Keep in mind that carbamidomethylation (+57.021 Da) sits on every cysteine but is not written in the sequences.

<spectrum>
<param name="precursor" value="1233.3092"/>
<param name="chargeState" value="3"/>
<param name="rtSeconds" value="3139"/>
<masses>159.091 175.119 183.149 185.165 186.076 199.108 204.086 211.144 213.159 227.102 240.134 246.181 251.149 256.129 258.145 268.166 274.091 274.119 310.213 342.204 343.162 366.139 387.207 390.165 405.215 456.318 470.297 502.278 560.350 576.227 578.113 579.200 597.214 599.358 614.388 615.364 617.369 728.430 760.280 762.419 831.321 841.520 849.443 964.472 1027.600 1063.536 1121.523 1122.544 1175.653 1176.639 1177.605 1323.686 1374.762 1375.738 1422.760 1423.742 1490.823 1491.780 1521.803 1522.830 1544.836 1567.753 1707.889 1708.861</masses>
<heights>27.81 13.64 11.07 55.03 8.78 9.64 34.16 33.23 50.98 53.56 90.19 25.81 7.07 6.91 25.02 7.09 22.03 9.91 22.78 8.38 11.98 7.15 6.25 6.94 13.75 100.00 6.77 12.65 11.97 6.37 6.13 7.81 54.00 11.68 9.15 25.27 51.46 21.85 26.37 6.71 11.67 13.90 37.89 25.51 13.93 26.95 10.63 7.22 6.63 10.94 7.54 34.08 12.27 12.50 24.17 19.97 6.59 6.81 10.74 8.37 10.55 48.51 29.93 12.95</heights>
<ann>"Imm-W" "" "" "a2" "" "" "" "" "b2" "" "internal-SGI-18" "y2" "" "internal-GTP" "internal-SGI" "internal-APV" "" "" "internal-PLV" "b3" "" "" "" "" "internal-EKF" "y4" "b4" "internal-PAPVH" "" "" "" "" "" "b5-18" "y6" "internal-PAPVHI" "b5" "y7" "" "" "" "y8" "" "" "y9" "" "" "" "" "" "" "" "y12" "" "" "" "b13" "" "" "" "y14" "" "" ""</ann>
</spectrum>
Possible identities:
1. VIEKFPAPVHICVSWESSSGIAEFWINGTPLVK (fairly high)
Modifications: only the fixed ones; Explained intensity: 47%; Backbone bonds with an ion: 13 of 32; Source protein: Serum amyloid P-component (APCS, P02743); Protein's organism: Homo sapiens; Observed mass: 3696.906 Da; Stretches of unproven order: V1-I2, P6-V13, S14-S19, G20-I21, A22-F24, G28-T29, P30-L31, V32-K33

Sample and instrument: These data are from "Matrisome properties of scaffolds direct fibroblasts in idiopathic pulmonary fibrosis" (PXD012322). The sample originates from Homo sapiens. Sample details: clinical group: healthy. Proteins were cut into peptides with trypsin. Data were collected with HCD fragmentation on Q Exactive.